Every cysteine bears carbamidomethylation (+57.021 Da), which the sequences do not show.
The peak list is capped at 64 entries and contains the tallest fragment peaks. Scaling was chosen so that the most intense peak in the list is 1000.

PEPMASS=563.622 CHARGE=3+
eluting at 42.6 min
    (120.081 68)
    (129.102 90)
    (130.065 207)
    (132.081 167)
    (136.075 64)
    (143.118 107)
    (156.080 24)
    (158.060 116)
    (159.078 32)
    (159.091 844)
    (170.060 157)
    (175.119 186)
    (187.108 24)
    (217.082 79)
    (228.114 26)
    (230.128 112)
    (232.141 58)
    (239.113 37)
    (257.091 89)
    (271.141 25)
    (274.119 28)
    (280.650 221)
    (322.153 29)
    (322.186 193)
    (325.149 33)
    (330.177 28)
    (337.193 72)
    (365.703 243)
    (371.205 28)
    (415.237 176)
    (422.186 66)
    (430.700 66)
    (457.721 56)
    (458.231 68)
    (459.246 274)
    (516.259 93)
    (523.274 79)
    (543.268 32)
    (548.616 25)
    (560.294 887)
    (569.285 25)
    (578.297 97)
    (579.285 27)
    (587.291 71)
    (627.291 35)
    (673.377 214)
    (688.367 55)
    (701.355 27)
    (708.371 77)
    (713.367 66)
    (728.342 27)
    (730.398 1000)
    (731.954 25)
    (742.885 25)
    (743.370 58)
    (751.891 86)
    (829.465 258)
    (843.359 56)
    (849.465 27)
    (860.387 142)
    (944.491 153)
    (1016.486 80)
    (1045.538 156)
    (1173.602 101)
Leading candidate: WSK[GG]QTDVGITHFR
Match confidence: 99%
Modified residues: a diglycine remnant of ubiquitin on K3; Bonds covered: 12 of 12; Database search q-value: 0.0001; Source protein: Pre-mRNA-processing-splicing factor 8 (Prpf8, Q99PV0); Location: 1342-1354; Precursor neutral mass: 1687.844 Da
Annotation:
- 120.081: imm. F
- 159.091: imm. W
- 175.119: y1
- 217.082: int(TD)
- 230.128: y3²⁺
- 239.113: int(TH)
- 274.119: b2
- 280.650: y4²⁺
- 322.186: y2
- 330.177: int(SK[GG])
- 337.193: y5²⁺
- 365.703: y6²⁺
- 371.205: int(K[GG]Q)
- 415.237: y7²⁺
- 422.186: b6-NH3²⁺
- 430.700: b6²⁺
- 459.246: y3
- 516.259: b3
- 523.274: y9²⁺
- 543.268: y4-NH3
- 560.294: y4
- 578.297: y10-H2O²⁺
- 627.291: b4-NH3
- 673.377: y5
- 708.371: y11²⁺
- 713.367: y6-NH3
- 728.342: b5-NH3
- 730.398: y6
- 742.885: y12-H2O²⁺
- 743.370: y12-NH3²⁺
- 751.891: y12²⁺
- 829.465: y7
- 843.359: b6-NH3
- 860.387: b6
- 944.491: y8
- 1016.486: b8
- 1045.538: y9
- 1173.602: y10

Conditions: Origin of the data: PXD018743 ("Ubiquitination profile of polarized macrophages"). Origin (species): Mus musculus. Conditions of this sample: material: macrophages; treatment: vehicle (PBS); extract: K-ε-GG ubiquitin remnant peptide enrichment. Cleavage enzyme: trypsin. Mass spectrometer: Q Exactive. Fragmentation method: HCD.